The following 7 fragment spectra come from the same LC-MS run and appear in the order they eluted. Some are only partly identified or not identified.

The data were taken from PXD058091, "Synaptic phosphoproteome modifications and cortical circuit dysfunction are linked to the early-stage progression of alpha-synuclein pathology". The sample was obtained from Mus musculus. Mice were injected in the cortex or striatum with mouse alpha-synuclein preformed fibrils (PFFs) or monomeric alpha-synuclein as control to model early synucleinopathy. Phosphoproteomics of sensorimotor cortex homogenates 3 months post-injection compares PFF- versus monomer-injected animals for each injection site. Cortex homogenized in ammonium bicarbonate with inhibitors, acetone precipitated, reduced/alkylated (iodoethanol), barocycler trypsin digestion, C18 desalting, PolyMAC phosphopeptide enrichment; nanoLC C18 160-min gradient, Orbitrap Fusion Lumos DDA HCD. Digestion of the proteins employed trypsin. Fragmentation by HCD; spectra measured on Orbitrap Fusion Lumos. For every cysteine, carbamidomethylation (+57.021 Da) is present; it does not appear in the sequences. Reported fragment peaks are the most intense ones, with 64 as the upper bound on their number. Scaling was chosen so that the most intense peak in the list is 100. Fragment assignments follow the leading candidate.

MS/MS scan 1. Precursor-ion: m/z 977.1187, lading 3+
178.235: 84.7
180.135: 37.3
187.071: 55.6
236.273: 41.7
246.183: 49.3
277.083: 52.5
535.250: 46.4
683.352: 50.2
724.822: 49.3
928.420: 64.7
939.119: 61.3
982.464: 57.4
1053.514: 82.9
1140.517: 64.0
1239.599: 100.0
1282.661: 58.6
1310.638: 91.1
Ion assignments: 246.183 y2 +VK; 683.352 y6; 982.464 y9 +NGQ; 1053.514 y10 +A; 187.071 b2 +GE; 535.250 b11++; 1140.517 b12 +A; 1239.599 b13 +V; 1310.638 b14 +A
First choice: GEATAERPGEAAVASS[Phospho]PSKANGQENGHVK, 65%; GEATAERPGEAAVASSPS[Phospho]KANGQENGHVK, 15%; GEATAERPGEAAVAS[Phospho]SPSKANGQENGHVK, 10%

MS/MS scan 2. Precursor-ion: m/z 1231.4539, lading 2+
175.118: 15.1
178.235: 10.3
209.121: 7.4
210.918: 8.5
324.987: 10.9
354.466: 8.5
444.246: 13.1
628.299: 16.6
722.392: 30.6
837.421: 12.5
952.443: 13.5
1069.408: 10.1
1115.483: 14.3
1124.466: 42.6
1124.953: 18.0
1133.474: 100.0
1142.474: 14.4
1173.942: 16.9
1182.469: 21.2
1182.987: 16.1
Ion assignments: 175.118 y1 +R; 722.392 y5; 837.421 y6 +D; 952.443 y7 +D; 444.246 b4; 628.299 b6-H3PO4; 1182.469 precursor-H3PO4++
First choice: KSLDS[Phospho]DES[Phospho]EDEDDDYQQKR, 80%; KS[Phospho]LDSDES[Phospho]EDEDDDYQQKR, 10%

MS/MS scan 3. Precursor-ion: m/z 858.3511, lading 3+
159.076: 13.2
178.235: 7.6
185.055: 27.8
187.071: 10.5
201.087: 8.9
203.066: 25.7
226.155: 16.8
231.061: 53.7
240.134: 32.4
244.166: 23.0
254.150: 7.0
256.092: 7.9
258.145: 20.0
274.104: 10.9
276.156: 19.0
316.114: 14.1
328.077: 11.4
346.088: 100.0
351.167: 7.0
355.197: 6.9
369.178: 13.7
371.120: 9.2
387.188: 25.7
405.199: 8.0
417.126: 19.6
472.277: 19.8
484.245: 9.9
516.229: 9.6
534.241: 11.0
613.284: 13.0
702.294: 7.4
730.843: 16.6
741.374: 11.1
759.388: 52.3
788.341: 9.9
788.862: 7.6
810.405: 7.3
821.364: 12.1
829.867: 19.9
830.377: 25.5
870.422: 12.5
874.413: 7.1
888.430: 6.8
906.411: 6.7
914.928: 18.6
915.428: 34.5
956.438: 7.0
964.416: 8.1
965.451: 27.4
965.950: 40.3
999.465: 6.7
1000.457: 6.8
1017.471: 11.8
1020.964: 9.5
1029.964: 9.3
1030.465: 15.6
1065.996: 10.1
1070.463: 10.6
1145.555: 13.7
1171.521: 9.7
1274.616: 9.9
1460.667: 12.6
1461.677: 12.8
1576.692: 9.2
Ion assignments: 276.156 y2 +EK; 405.199 y3 +E; 534.241 y4 +E; 759.388 y6 +PK; 888.430 y7 +E; 1017.471 y8 +E; 1274.616 y10 +EK; 1460.667 y12 +GE; 730.843 y12++; 231.061 b2 +DD; 346.088 b3 +D; 417.126 b4 +A; 258.145 y2-H2O; 387.188 y3-H2O; 516.229 y4-H2O; 741.374 y6-H2O; 870.422 y7-H2O; 999.465 y8-H2O; 1000.457 y8-NH3; 829.867 y14-H3PO4++; 914.928 y16-H3PO4++; 965.451 y17-H3PO4++; 1029.964 y18-H3PO4++; 328.077 b3-H2O; 203.066 a2; 159.076 int TG; 187.071 int DA; 201.087 int AE; 226.155 int PK; 316.114 int DAE; 355.197 int EPK; 613.284 int PKEEE; 915.428 y16-H3PO4++ 13C; 965.950 y17-H3PO4++ 13C; 1030.465 y18-H3PO4++ 13C; 1461.677 y12 13C
First choice: DDDAETGLT[Phospho]DGEEKEEPKEEEK, 95%
Modifications: phosphorylation on T9
Theoretical neutral mass: 2572.0225 Da
Mass error: +3.5 ppm
Bond coverage: 11 of 21

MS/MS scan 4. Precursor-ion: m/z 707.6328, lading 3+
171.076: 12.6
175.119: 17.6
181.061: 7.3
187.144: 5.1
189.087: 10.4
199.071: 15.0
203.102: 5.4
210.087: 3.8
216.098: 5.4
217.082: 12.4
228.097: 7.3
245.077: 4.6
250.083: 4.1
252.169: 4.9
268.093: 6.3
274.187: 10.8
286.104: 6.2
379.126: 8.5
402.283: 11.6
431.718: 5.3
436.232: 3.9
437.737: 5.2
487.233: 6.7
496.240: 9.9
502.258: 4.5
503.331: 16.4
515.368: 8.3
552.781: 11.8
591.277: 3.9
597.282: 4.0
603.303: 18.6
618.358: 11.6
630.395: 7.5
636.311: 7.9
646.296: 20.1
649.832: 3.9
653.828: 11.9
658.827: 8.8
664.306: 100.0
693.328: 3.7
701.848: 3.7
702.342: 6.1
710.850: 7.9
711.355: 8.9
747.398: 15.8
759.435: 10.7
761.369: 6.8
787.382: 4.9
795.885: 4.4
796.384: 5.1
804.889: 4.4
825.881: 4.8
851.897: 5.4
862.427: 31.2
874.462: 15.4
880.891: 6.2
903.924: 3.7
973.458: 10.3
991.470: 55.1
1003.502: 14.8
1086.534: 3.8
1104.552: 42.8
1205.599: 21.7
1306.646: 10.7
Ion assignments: 175.119 y1 +R; 274.187 y2 +V; 402.283 y3 +K; 503.331 y4 +T; 252.169 y4++; 618.358 y5 +D; 747.398 y6 +E; 862.427 y7 +D; 431.718 y7++; 991.470 y8 +E; 496.240 y8++; 1104.552 y9 +I; 552.781 y9++; 1205.599 y10 +T; 603.303 y10++; 1306.646 y11 +T; 653.828 y11++; 710.850 y12++ +N; 761.369 y13++ +T; 804.889 y14++ +S; 217.082 b2 +ES; 973.458 y8-H2O; 487.233 y8-H2O++; 1086.534 y9-H2O; 701.848 y12-H2O++; 702.342 y12-NH3++; 795.885 y14-H2O++; 796.384 y14-NH3++; 903.924 y16-H3PO4++; 199.071 b2-H2O; 286.104 b3-H3PO4; 189.087 a2; 203.102 int TT; 216.098 int TN; 245.077 int ED; 711.355 y12++ 13C
First choice: ESS[Phospho]ESTNTTIEDEDTKVR, 45%; ESSES[Phospho]TNTTIEDEDTKVR, 45%

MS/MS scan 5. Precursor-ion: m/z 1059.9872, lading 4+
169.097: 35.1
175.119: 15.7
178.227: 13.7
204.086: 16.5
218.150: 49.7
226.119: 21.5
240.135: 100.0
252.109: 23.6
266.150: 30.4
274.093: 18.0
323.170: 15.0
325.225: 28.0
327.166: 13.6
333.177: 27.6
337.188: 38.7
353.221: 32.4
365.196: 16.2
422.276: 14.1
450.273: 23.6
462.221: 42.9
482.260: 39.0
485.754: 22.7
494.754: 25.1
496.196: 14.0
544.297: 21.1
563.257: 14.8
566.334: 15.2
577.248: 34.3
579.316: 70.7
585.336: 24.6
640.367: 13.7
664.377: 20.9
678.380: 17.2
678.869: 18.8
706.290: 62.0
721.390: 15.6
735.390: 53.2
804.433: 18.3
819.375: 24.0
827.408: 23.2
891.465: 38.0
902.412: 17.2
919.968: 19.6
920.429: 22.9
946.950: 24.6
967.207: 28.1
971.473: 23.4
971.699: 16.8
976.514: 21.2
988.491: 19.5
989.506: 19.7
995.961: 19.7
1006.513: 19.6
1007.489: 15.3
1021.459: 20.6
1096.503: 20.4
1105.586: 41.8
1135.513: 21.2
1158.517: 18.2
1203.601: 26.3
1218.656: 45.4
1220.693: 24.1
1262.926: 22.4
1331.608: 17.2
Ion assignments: 218.150 y2 +AK; 333.177 y3 +D; 462.221 y4 +E; 577.248 y5 +D; 706.290 y6 +E; 819.375 y7 +I; 920.429 y8 +T; 1021.459 y9 +T; 1135.513 y10 +N; 902.412 y8-H2O; 240.135 b3-H3PO4; 337.188 b4-H3PO4; 266.150 int PPA; 327.166 int PQT; 353.221 int PAAL; 365.196 int IHN; 450.273 int PPAAL; 482.260 int PAALE; 579.316 int PPAALE; 640.367 int PQTTVI
First choice: GS[Phospho]LPPAALEPQTTVIHNPVDGIKESS[Phospho]DSTNTTIEDEDAK, 20%; GS[Phospho]LPPAALEPQTTVIHNPVDGIKES[Phospho]SDSTNTTIEDEDAK, 15%; GS[Phospho]LPPAALEPQTTVIHNPVDGIKESSDS[Phospho]TNTTIEDEDAK, 15%; GS[Phospho]LPPAALEPQTT[Phospho]VIHNPVDGIKESSDSTNTTIEDEDAK, 10%

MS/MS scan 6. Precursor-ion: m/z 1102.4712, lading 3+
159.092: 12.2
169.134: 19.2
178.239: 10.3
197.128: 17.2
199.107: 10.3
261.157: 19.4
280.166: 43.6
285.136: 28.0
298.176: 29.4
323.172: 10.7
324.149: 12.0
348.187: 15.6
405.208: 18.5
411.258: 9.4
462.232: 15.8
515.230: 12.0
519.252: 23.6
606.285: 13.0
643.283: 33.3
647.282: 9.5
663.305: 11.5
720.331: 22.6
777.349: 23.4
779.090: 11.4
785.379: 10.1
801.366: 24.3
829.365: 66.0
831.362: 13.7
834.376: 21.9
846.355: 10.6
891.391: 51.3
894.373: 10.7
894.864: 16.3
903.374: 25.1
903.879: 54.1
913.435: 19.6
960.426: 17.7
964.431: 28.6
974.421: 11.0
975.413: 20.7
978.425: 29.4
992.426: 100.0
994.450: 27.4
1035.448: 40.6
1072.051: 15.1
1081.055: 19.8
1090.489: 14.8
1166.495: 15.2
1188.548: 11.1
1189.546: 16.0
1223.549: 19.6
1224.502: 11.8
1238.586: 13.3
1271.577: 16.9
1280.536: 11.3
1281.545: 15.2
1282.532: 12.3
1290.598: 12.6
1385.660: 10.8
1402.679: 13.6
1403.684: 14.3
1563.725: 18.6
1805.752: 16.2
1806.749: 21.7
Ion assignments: 261.157 y3 +GGK; 348.187 y4 +S; 405.208 y5 +G; 462.232 y6 +G; 519.252 y7 +G; 606.285 y8 +S; 663.305 y9 +G; 720.331 y10 +G; 777.349 y11 +G; 834.376 y12 +G; 891.391 y13 +G; 978.425 y14 +S; 1035.448 y15 +G; 1166.495 y16 +M; 1280.536 y18 +GG; 285.136 b2 +HF; 515.230 b4 +TE; 643.283 b5 +Q; 829.365 b6 +W; 992.426 b7 +Y; 1188.548 b9 +PV; 1402.679 b11 +TL; 960.426 y14-H2O; 1805.752 y25-H3PO4; 903.374 y25-H3PO4++; 974.421 b7-H2O; 1271.577 b10-H2O; 1385.660 b11-NH3; 801.366 a6; 964.431 a7; 169.134 int PV-CO; 197.128 int PV; 199.107 int PT; 280.166 int PVT-H2O; 298.176 int PVT; 411.258 int PVTL; 159.092 Imm-W; 903.879 y25-H3PO4++ 13C; 1189.546 b9 13C; 1281.545 y18 13C; 1403.684 b11 13C; 1806.749 y25-H3PO4 13C
First choice: HFTEQWYPVTLPTGS[Phospho]GGSGGMGSGGGGGSGGGSGGK, 45%; HFTEQWYPVTLPTGSGGS[Phospho]GGMGSGGGGGSGGGSGGK, 30%; HFTEQWYPVTLPT[Phospho]GSGGSGGMGSGGGGGSGGGSGGK, 20%

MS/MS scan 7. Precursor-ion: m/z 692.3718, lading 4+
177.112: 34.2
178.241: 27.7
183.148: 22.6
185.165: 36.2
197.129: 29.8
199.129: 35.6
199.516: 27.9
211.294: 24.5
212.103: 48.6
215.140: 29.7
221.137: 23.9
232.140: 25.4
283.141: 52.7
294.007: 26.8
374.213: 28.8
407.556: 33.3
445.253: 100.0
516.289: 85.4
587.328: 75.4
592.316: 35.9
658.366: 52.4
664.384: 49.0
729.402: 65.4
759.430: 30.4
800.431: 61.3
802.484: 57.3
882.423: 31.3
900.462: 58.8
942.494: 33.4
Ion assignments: 232.140 y2 +GR; 374.213 y4 +AA; 445.253 y5 +A; 516.289 y6 +A; 587.328 y7 +A; 658.366 y8 +A; 729.402 y9 +A; 800.431 y10 +A; 942.494 y12 +AA; 197.129 int VP; 212.103 int PN; 283.141 int PNA
First choice: ETS[Phospho]LLAVPGALSPLAIPNAAAAAAAAAAGR, 60%; ET[Phospho]SLLAVPGALSPLAIPNAAAAAAAAAAGR, 20%; ETSLLAVPGALS[Phospho]PLAIPNAAAAAAAAAAGR, 10%